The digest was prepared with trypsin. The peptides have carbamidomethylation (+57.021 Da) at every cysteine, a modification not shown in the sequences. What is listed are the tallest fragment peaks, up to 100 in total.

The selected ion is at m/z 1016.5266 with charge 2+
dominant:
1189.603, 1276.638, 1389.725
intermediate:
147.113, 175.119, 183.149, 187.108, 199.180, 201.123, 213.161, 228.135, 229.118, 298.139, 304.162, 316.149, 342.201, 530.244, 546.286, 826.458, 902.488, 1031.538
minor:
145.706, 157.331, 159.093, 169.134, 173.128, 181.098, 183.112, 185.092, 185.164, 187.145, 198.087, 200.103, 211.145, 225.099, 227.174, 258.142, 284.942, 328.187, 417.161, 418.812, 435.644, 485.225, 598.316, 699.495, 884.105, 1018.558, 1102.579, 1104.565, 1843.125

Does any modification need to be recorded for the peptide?
Modifications to report: none.

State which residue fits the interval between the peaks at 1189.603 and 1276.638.
Gap 87.035: serine (S), residue mass 87.032.

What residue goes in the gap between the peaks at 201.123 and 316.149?
Gap of 115.026 observed, consistent with residue mass 115.027 for aspartate (D).

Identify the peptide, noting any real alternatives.
LSDVDLLSSAETAALLEER
Match probability: 0.99

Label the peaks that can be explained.
173.128 -> a2, 175.119 -> y1, 183.112 -> b2-H2O, 199.180 -> int. LL-CO, 201.123 -> b2, 227.174 -> int. LL, 229.118 -> int. DL, 298.139 -> b3-H2O, 304.162 -> y2, 316.149 -> b3, 328.187 -> int. VDL, 342.201 -> int. DLL, 417.161 -> int. SDVD, 530.244 -> b5, 546.286 -> y4, 902.488 -> y8, 1031.538 -> y9, 1102.579 -> y10, 1189.603 -> y11, 1276.638 -> y12, 1389.725 -> y13

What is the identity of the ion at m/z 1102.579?
m/z 1102.579 represents y10, namely the last 10 residues (AETAALLEER), charge 1+.